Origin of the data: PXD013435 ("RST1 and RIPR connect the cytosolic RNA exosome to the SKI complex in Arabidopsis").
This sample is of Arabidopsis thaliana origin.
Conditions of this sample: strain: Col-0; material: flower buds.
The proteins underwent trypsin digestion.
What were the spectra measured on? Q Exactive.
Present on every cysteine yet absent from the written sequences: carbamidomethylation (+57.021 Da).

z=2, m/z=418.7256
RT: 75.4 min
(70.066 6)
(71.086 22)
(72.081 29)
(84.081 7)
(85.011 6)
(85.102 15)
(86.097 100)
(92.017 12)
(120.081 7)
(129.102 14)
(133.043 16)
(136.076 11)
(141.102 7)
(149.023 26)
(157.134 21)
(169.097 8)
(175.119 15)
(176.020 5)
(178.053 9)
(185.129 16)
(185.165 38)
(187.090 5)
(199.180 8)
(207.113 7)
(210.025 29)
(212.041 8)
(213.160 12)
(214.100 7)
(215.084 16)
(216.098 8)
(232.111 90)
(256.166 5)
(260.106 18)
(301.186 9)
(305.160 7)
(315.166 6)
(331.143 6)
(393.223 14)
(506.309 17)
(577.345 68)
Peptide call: CVALAFR - probable, 85%; CVAIAFR - outside chance, 15%
The sequence fits with Ile and with Leu.
Explained intensity: 59%
Cleavages seen: 4 of 6
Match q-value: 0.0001
Residues whose order the peaks leave open: C1-V2, A5-F6
Interpreted peaks, assuming the first: y1 (175.119) | y3 (393.223) | y4 (506.309) | y5 (577.345) | b2 (260.106) | b3 (331.143) | y2-NH3 (305.160) | a1 (133.043) | a2 (232.111) | internal AL-CO (157.134) | internal AL (185.129) | internal ALA (256.166) | Imm-V (72.081) | Imm-L/I (86.097) | Imm-F (120.081)